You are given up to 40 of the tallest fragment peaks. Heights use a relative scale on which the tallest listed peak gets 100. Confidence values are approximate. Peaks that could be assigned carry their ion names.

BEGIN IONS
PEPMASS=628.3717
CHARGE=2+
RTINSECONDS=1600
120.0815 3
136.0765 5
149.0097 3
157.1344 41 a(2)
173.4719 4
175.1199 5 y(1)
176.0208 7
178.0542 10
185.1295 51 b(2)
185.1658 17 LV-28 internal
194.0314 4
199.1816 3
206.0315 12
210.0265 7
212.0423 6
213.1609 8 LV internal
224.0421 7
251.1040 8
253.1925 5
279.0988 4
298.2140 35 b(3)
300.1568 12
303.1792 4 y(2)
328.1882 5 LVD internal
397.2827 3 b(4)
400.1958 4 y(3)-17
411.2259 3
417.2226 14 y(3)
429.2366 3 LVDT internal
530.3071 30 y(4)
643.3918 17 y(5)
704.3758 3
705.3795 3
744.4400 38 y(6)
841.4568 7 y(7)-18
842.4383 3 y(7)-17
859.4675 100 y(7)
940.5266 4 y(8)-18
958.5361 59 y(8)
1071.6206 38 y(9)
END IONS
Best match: AILVDTIINQR
Confidence: secure
Other contenders: none
Modified residues: none
Error: -0.6 ppm
Matched intensity: 82%
Bonds covered: 9 of 10
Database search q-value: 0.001
Protein: ATP synthase subunit alpha (atpA, Q1Q3H2)
Neutral mass: 1254.729 Da
Order not shown by the fragments: A1-I2

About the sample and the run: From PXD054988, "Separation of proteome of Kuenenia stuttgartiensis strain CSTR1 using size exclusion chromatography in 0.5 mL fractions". The analysed material came from Candidatus Kuenenia stuttgartensis. Recorded for this sample: run type: fraction series; strain: CSTR1; material: cell extract; extract: size exclusion fraction F4 (0.5 mL); fraction: F4. The protease used was trypsin. Note that the data were acquired on Orbitrap Fusion with HCD fragmentation.